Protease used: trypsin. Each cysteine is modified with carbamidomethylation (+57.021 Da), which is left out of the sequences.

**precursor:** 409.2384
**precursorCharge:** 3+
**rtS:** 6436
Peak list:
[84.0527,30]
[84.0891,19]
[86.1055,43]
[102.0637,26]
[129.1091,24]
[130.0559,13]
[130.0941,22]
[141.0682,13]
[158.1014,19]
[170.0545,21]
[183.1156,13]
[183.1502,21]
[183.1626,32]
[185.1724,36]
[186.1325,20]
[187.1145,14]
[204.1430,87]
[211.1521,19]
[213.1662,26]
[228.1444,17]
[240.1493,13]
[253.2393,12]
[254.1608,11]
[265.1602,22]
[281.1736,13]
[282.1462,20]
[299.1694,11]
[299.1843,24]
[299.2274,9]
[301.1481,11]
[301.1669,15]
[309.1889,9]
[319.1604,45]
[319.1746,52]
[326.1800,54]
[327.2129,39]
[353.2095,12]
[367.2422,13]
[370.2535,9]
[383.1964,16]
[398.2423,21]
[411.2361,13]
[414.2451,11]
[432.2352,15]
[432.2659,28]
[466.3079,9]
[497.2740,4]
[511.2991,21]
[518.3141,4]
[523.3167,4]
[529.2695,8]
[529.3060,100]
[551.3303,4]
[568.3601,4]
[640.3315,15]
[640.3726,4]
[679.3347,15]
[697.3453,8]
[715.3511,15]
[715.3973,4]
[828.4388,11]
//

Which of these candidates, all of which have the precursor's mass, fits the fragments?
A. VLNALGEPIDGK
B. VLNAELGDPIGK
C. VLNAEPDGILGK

Best fit: A
In terms of matched b and y ions, the counts are 10 for A, 7 for B and 4 for C.

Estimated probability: 0.99
Interpreted peaks: a2 185.1724, y2-NH3 187.1145, y2 204.1430, b2 213.1662, y5^2 265.1602, internal-LNA 299.1694, y3-H2O 301.1481, b3-H2O 309.1889, y3 319.1604, internal-PID 326.1800, b3 327.2129, a4 370.2535, internal-PIDG 383.1964, b4 398.2423, y4-H2O 414.2451, y4 432.2352, y5-H2O 511.2991, y5 529.3060, b6-NH3 551.3303, b6 568.3601, y6-H2O 640.3315, y7-H2O 697.3453, y7 715.3511, y8 828.4388